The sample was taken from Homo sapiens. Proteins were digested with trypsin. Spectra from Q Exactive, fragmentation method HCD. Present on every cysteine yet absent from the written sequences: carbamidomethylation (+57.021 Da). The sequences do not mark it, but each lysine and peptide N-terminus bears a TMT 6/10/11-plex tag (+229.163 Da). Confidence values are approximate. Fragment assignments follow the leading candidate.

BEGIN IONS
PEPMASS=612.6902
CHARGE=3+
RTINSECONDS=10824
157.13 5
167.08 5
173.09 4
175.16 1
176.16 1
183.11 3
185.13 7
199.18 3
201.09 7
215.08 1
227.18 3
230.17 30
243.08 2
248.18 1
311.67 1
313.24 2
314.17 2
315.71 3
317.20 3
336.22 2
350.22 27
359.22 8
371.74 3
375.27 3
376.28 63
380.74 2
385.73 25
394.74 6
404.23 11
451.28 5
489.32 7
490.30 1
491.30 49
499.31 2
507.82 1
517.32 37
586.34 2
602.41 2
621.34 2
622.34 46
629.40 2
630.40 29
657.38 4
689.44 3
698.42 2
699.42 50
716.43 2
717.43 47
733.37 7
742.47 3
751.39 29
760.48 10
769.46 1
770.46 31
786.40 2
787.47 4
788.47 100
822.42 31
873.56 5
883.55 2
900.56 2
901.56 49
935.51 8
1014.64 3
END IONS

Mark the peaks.
157.13 -> AL-CO internal | 173.09 -> AE-CO internal | 185.13 -> AL internal | 199.18 -> LL-CO internal | 201.09 -> AE internal | 227.18 -> LL internal | 230.17 -> cleaved tag | 311.67 -> y3++ | 314.17 -> LAE internal | 317.20 -> b1 | 376.28 -> y1 | 404.23 -> b2 | 489.32 -> a3 | 491.30 -> y2 | 499.31 -> b3-H2O | 517.32 -> b3 | 602.41 -> a4 | 622.34 -> y3 | 630.40 -> b4 | 689.44 -> a5 | 699.42 -> b5-H2O | 717.43 -> b5 | 733.37 -> y4-H2O | 751.39 -> y4 | 760.48 -> a6 | 770.46 -> b6-H2O | 788.47 -> b6 | 822.42 -> y5 | 873.56 -> a7 | 883.55 -> b7-H2O | 901.56 -> b7 | 935.51 -> y6 | 1014.64 -> b8

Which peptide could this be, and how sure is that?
{"SSLLSALLAEMDK": "99%"}

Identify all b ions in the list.
b1, b2, b3, b4, b5, b6, b7 and b8.

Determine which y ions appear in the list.
y1, y2, y3, y4, y5 and y6.

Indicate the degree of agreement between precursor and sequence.
Computed m/z 612.6899, giving +0.4 ppm error.